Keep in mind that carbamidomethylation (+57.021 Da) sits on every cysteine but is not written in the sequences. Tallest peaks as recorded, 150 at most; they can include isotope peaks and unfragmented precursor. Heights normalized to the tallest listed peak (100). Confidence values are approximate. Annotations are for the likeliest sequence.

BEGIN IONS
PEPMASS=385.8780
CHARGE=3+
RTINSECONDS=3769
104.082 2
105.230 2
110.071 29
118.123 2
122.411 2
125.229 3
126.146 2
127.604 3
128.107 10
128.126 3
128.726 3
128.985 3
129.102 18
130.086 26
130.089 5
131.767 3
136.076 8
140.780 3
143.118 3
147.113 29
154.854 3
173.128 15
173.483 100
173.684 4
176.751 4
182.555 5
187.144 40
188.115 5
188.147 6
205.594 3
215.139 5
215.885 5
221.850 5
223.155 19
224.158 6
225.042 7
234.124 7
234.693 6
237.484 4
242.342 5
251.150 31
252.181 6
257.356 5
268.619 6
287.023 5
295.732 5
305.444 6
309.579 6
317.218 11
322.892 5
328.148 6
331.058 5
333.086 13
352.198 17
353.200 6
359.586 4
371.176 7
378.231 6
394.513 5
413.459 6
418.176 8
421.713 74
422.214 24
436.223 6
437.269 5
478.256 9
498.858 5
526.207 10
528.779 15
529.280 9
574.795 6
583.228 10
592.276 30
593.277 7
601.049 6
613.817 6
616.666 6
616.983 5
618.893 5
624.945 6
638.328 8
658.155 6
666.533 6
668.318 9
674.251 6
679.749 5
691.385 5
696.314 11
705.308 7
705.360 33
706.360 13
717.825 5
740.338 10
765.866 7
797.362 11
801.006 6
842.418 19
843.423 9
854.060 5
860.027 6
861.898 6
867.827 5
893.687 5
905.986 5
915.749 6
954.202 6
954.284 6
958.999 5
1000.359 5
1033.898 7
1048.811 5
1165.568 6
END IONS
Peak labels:
  147.113 y1+
  317.218 y3+
  592.276 y5+
  705.360 y6+
  842.418 y7+
  421.713 y7++
  478.256 y8++
  528.779 y9++
  129.102 y1-H2O+
  130.086 y1-NH3+
  173.128 a2+
  333.086 internal CDG
  352.198 internal TLH
  526.207 internal HICD
  110.071 immonium H
  353.200 internal TLH isotope
  422.214 y7++ isotope
  529.280 y9++ isotope
  593.277 y5+ isotope
  706.360 y6+ isotope
  843.423 y7+ isotope
Best candidate: VTLHICDGIK
Assignment confidence: 99%
Molecular formula: C50H86N14O15S; Precursor mass error: +0.3 ppm; Backbone bonds with an ion: 7 of 9; Taxon: Chlamydomonas reinhardtii; Order not shown by the fragments: C6-D7, G8-I9

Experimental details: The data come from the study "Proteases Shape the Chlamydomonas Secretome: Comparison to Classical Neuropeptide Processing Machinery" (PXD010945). The sample is from Chlamydomonas reinhardtii. Experimental condition: material: soluble secretome of mating gametes; extract: SDS-PAGE gel slice, tryptic digest. Protein digestion was performed with trypsin. The instrument in this experiment was Orbitrap Fusion; ions were fragmented by HCD.